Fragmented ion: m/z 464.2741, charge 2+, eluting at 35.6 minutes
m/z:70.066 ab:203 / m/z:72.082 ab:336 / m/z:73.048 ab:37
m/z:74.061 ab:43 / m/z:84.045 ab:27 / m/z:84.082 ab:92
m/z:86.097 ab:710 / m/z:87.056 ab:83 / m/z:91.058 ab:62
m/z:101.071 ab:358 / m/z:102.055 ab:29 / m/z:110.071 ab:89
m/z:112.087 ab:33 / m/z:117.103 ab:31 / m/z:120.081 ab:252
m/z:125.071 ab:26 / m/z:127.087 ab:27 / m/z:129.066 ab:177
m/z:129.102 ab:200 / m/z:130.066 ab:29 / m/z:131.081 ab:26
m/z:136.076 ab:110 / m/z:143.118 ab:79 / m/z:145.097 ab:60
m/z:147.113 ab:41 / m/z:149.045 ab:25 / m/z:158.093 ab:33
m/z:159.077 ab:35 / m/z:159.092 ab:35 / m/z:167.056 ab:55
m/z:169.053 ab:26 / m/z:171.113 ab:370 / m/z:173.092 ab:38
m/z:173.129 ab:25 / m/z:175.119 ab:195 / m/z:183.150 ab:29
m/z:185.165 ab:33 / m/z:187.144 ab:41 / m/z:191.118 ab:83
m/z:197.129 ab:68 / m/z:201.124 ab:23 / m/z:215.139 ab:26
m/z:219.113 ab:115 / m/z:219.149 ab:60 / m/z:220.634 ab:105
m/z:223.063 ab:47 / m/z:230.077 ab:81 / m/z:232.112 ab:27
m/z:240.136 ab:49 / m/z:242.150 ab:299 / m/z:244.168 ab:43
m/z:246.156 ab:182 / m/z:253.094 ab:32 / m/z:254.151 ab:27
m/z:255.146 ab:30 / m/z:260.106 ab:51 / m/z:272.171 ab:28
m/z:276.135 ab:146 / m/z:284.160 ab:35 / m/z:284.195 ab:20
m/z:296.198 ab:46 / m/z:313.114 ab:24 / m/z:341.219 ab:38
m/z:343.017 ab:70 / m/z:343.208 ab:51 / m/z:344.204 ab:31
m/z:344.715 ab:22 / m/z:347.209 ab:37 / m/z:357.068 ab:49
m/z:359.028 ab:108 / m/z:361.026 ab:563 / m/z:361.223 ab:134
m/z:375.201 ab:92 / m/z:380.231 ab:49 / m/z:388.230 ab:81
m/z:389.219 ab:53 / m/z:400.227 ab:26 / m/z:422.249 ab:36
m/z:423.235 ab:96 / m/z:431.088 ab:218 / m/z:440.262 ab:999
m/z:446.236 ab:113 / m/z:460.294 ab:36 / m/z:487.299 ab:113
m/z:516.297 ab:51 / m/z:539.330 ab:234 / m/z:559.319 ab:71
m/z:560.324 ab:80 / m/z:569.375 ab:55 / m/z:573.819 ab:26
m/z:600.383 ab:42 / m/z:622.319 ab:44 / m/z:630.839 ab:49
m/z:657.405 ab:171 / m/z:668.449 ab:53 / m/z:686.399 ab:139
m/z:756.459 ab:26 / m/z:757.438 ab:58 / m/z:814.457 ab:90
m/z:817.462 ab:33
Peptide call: LGAFVPPAR
ID confidence: confident, 99%
Modifications: none; Molecular formula: C44H70N12O10; Monoisotopic mass: 926.5338 Da; Bond coverage: 8 of 8; Protein's organism: Frankia alni; Neutral mass: 926.534 Da
What each peak is: 175.12 -> y1 | 246.16 -> y2 | 343.21 -> y3 | 440.26 -> y4 | 220.63 -> y4++ | 539.33 -> y5 | 686.40 -> y6 | 757.44 -> y7 | 814.46 -> y8 | 171.11 -> b2 | 242.15 -> b3 | 389.22 -> b4 | 158.09 -> y1-NH3 | 422.25 -> y4-H2O | 423.24 -> y4-NH3 | 143.12 -> a2 | 361.22 -> a4 | 101.07 -> GA-CO internal | 129.07 -> GA internal | 191.12 -> AF-CO internal | 197.13 -> VP internal | 219.11 -> AF internal | 276.14 -> GAF internal | 375.20 -> GAFV internal | 70.07 -> immonium P | 72.08 -> immonium V | 86.10 -> immonium L/I | 112.09 -> immonium R-NH3 | 120.08 -> immonium F
Further peaks fit a co-eluting peptide: ASLGLVAAAR/2 at m/z 464.78, with 159.08 -> b2 | 388.23 -> y4 | 487.30 -> y5 | 600.38 -> y6 | 657.41 -> y7

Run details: The sample analysed here came from Frankia alni ACN14a. Peptides were generated by digestion with trypsin. What were the spectra measured on? Q Exactive.